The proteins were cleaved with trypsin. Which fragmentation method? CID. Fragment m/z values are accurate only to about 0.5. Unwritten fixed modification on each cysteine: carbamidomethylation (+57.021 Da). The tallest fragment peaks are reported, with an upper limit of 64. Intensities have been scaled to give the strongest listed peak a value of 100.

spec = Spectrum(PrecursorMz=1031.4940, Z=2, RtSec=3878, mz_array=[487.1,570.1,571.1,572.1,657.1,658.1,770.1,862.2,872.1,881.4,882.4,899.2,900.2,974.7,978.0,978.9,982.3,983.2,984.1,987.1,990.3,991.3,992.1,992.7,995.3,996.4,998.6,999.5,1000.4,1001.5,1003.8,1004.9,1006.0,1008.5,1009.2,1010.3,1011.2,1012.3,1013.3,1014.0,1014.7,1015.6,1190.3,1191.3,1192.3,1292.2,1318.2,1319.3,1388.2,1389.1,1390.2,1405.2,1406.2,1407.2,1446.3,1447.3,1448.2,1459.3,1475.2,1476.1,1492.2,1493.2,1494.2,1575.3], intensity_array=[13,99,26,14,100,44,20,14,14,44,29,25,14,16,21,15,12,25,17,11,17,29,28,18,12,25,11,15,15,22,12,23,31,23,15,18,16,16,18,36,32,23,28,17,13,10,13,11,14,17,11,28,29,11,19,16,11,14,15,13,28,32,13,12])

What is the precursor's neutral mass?
Mass (neutral) 2060.973 Da, computed as (m/z − 1.00728) × 2.

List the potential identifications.
1. NWWEGAQYQELSPVQAR | 99%

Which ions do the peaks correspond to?
y5 (570.1), y6 (657.1), y7 (770.1), y8 (899.2), y10 (1190.3), y13 (1446.3), y15^2+ (881.4), b3 (487.1), b7 (872.1), b10 (1292.2), b11 (1405.2), b12 (1492.2), y9-H2O (1009.2), y9-NH3 (1010.3), y5 isotope (571.1), y6 isotope (658.1), y8 isotope (900.2), y10 isotope (1191.3), b11 isotope (1406.2), y13 isotope (1447.3), b12 isotope (1493.2)